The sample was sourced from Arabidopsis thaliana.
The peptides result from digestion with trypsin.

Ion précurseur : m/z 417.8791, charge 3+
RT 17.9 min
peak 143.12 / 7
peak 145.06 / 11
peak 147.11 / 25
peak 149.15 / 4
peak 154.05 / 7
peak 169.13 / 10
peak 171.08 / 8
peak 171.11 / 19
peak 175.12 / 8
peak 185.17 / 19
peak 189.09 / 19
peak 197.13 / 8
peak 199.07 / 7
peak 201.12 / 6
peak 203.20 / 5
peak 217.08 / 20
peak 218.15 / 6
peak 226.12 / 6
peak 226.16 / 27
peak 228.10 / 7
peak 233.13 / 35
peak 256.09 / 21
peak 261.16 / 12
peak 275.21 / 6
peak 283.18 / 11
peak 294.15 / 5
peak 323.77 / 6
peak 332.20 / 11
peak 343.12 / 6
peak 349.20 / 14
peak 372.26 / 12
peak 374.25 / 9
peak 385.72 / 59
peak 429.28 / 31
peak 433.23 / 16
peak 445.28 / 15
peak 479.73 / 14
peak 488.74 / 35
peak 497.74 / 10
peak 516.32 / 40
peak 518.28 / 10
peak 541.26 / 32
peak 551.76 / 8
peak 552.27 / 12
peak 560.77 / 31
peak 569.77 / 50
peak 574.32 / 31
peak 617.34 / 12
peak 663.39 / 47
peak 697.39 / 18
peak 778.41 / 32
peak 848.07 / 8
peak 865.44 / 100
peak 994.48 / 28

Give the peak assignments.
y8	865.44
y11 2+	569.77
y6	663.39
y5	516.32
y9-H2O 2+	488.74
y10 2+	541.26
y7	778.41
y4	429.28
y11-H2O 2+	560.77
y9	994.48
internal PK	226.16
y1	147.11
internal SE	217.08
internal SE-CO	189.09
b2	171.11
y8 2+	433.23
y3	372.26
internal GS	145.06
y6 2+	332.20
internal GPK	283.18
y9 2+	497.74
internal SE-H2O	199.07
a2	143.12
y2	275.21

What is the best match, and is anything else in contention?
1) LGSESDFSGPKK | 99%

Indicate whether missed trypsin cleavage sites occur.
Number missed: 1, directly after K11.

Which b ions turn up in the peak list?
b2.

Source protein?
Probable alpha,alpha-trehalose-phosphate synthase [UDP-forming] 7 (TPS7, Q9LMI0), residues 456 to 467.

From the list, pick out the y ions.
y1, y2, y3, y4, y5, y6, y7, y8, y9, y10 and y11.